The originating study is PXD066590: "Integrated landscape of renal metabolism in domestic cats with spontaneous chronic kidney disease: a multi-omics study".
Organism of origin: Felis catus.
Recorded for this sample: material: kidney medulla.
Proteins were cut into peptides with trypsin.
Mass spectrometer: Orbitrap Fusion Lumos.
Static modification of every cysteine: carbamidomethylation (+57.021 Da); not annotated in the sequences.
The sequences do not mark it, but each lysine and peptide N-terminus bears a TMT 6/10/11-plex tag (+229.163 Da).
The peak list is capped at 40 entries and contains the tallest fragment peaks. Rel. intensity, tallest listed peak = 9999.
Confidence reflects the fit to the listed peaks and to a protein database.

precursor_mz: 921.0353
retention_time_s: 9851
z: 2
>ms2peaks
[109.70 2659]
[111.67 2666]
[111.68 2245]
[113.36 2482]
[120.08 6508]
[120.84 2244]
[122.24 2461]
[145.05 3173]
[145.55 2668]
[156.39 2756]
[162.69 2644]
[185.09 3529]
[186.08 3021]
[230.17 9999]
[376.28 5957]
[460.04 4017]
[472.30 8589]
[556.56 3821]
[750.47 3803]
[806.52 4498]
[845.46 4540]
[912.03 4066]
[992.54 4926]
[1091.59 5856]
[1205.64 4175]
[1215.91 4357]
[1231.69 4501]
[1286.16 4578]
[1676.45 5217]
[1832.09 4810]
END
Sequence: LEIMEFVNFLK, 99%
Mods: only the fixed ones; Formula: C82[13C]8H143N15[15N]2O21S; Theoretical neutral mass: 1840.0574 Da; Mass error: -0.7 ppm; Bond coverage: 6 of 10; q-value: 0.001; Neutral mass: 1840.056 Da; Order taken from the database: L1-E2, I3-E5, F9-L10
Ion assignments:
| m/z | ion |
|---|---|
| 120.08 | imm F |
| 230.17 | tag ion |
| 376.28 | y1 |
| 472.30 | b2 |
| 750.47 | y4 |
| 845.46 | b5 |
| 912.03 | precursor-H2O++ |
| 992.54 | b6 |
| 1091.59 | b7 |
| 1205.64 | b8 |